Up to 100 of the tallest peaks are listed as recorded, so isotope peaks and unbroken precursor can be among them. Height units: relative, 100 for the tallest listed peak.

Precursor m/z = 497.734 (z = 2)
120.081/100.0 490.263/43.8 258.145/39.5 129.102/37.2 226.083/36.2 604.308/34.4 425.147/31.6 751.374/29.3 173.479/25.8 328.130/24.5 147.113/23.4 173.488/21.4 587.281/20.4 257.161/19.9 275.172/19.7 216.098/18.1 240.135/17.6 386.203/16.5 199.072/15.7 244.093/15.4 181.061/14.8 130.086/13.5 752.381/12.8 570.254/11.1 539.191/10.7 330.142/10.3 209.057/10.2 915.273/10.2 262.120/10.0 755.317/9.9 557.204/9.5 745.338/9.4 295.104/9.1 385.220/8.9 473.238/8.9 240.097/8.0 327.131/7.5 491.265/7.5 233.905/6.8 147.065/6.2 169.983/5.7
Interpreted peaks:
m/z 120.081: immonium F
m/z 129.102: y(1)-H2O
m/z 130.086: y(1)-NH3
m/z 147.113: y(1)
m/z 216.098: a(2)
m/z 226.083: b(2)-H2O
m/z 244.093: b(2)
m/z 257.161: y(2)-H2O
m/z 258.145: y(2)-NH3
m/z 262.120: NF internal
m/z 275.172: y(2)
m/z 330.142: NSQ internal
m/z 385.220: y(3)-H2O
m/z 386.203: y(3)-NH3
m/z 473.238: y(4)-NH3
m/z 490.263: y(4)
m/z 491.265: y(4) isotope
m/z 587.281: y(5)-NH3
m/z 604.308: y(5)
m/z 751.374: y(6)
m/z 752.381: y(6) isotope
Top hit: ENFNSQQK
Confidence: firm
Competing matches: none found
Mods: none
Molecular formula: C41H63N13O16
Explained intensity: 66%
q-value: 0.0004
Species: Homo sapiens
Precursor neutral mass: 993.453 Da
Order taken from the database: E1-N2, S5-Q6

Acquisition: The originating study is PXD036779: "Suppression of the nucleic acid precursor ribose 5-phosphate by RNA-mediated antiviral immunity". The analysed material came from Homo sapiens. Proteins were subjected to digestion with trypsin. Acquired on Orbitrap Fusion.